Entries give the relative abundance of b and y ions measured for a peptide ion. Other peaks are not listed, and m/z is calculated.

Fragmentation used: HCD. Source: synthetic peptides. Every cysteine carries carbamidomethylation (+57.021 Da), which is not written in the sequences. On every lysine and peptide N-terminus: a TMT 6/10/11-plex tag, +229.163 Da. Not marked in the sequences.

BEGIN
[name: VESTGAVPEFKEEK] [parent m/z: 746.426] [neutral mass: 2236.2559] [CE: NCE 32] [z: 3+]
peak_mz	Int.	annotation
329.239	350	b(1)
376.276	230	y(1)
458.281	300	b(2)
496.313	90	y(4) 2+
505.318	180	y(2)
545.313	110	b(3)
569.847	400	y(5) 2+
634.361	190	y(3)
646.361	110	b(4)
682.895	999	y(7) 2+
703.382	190	b(5)
732.429	250	y(8) 2+
767.948	50	y(9) 2+
774.419	559	b(6)
796.458	130	y(10) 2+
802.458	90	b(11) 2+
846.982	80	y(11) 2+
866.980	100	b(12) 2+
873.488	559	b(7)
890.498	170	y(12) 2+
931.501	100	b(13) 2+
955.020	220	y(13) 2+
991.619	60	y(4)
1099.583	80	b(9)
1138.687	50	y(5)
1246.652	10	b(10)
1267.730	30	y(6)
1364.783	300	y(7)
END

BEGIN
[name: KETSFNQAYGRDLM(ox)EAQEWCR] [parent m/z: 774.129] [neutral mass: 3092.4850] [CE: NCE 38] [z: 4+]
peak_mz	Int.	annotation
175.119	999	y(1)
294.218	269	b(1) 2+
335.150	192	y(2)
358.739	653	b(2) 2+
409.263	384	b(3) 2+
452.779	615	b(4) 2+
521.229	730	y(3)
526.313	423	b(5) 2+
580.986	154	b(11) 3+
583.335	768	b(6) 2+
587.428	192	b(1)
619.328	423	b(12) 3+
647.364	960	b(7) 2+
650.271	192	y(4)
657.023	77	b(13) 3+
682.882	730	b(8) 2+
706.035	77	b(14) 3+
716.471	77	b(2)
749.049	115	b(15) 3+
764.414	269	b(9) 2+
772.728	115	b(16) 3+
778.330	269	y(5)
792.925	115	b(10) 2+
815.414	77	b(17) 3+
849.367	461	y(6)
904.550	38	b(4)
928.489	77	b(12) 2+
973.798	77	b(20) 3+
978.410	230	y(7)
1165.662	77	b(6)
END

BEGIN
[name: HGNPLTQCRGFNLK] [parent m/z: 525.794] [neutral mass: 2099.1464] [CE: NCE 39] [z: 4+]
peak_mz	Int.	annotation
184.118	70	b(1) 2+
212.629	30	b(2) 2+
269.650	549	b(3) 2+
318.177	280	b(4) 2+
367.229	110	b(1)
376.276	280	y(1)
424.251	130	b(2)
425.243	30	b(6) 2+
482.301	20	y(6) 2+
489.360	70	y(2)
538.294	999	b(3)
562.316	160	y(7) 2+
603.403	60	y(3)
626.345	210	y(8) 2+
647.338	10	b(9) 2+
676.869	919	y(9) 2+
733.411	140	y(10) 2+
750.471	20	y(4)
781.937	80	y(11) 2+
806.404	10	b(12) 2+
807.493	60	y(5)
END

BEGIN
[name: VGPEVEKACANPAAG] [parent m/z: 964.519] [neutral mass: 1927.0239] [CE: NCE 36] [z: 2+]
peak_mz	Int.	annotation
218.114	30	y(3)
315.166	250	y(4)
329.239	450	b(1)
386.260	210	b(2)
429.209	20	y(5)
599.366	110	b(7) 2+
612.355	160	b(4)
634.884	90	b(8) 2+
711.424	90	b(5)
714.900	210	b(9) 2+
750.418	210	b(10) 2+
807.440	999	b(11) 2+
840.466	90	b(6)
855.966	140	b(12) 2+
891.485	250	b(13) 2+
927.003	80	b(14) 2+
1088.572	30	y(9)
1197.724	30	b(7)
1217.615	20	y(10)
1268.761	20	b(8)
1316.683	10	y(11)
1428.792	10	b(9)
1542.778	10	y(13)
1599.800	20	y(14)
1613.872	10	b(11)
END